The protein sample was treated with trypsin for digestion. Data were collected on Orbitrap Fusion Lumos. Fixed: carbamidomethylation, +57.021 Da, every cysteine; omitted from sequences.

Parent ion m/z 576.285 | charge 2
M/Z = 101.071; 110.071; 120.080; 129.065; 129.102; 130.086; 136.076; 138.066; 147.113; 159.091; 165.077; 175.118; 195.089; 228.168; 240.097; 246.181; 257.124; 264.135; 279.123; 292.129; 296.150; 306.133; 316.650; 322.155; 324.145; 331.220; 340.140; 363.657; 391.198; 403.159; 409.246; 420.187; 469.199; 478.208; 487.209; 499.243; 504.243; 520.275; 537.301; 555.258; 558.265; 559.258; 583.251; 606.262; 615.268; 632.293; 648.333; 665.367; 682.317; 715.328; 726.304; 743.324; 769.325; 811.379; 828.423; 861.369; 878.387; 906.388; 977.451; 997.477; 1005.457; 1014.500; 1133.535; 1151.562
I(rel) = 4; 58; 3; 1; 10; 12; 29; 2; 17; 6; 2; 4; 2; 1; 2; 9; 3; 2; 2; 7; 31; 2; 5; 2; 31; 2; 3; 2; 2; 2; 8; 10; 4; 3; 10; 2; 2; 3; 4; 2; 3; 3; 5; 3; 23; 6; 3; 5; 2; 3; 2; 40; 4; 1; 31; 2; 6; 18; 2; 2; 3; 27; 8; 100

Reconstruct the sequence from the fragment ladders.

The precursor appears at m/z 576.285 with charge 2+; its neutral mass is 1150.555 Da.

The y-ion series, read from the C-terminus, with a start of 19.018 (water plus a proton):
y1 147.113: +128.095 = K
y2 246.181: +99.068 = V
y3 409.246: +163.065 = Y
y4 537.301: +128.055 = Q
y5 665.367: +128.066 = Q
y6 828.423: +163.056 = Y
y7 1014.500: +186.077 = W
End of the y ladder to MH+: 137.06 = H

b series, reading in from the N-terminus, initial value a proton (1.007):
b2 324.145: +323.138 = a gap that fits H + W (order open)
b3 487.209: +163.064 = Y
b4 615.268: +128.059 = Q
b5 743.324: +128.056 = Q
b6 906.388: +163.064 = Y
b7 1005.457: +99.069 = V
Last b -> MH+ - H2O (whole peptide): 128.10 = K

Matched to HWYQQYVK, 1150.556 Da calc.

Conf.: 99%
Peak labels: 101.071 -> Q immonium, 110.071 -> H immonium, 129.102 -> y_1-18, 130.086 -> y_1-17, 136.076 -> Y immonium, 147.113 -> y_1, 159.091 -> W immonium, 228.168 -> y_2-18, 246.181 -> y_2, 257.124 -> internal QQ, 264.135 -> internal YQ-28, 292.129 -> internal YQ, 296.150 -> a_2, 306.133 -> b_2-18, 324.145 -> b_2, 363.657 -> b_5-17^2, 391.198 -> internal QYV, 409.246 -> y_3, 420.187 -> internal YQQ, 469.199 -> b_3-18, 478.208 -> internal WYQ, 487.209 -> b_3, 499.243 -> y_7-17^2, 520.275 -> y_4-17, 537.301 -> y_4, 583.251 -> internal YQQY, 606.262 -> internal WYQQ, 615.268 -> b_4, 648.333 -> y_5-17, 665.367 -> y_5, 715.328 -> a_5, 726.304 -> b_5-17, 743.324 -> b_5, 828.423 -> y_6, 906.388 -> b_6, 997.477 -> y_7-17, 1005.457 -> b_7, 1014.500 -> y_7, 1151.562 -> precursor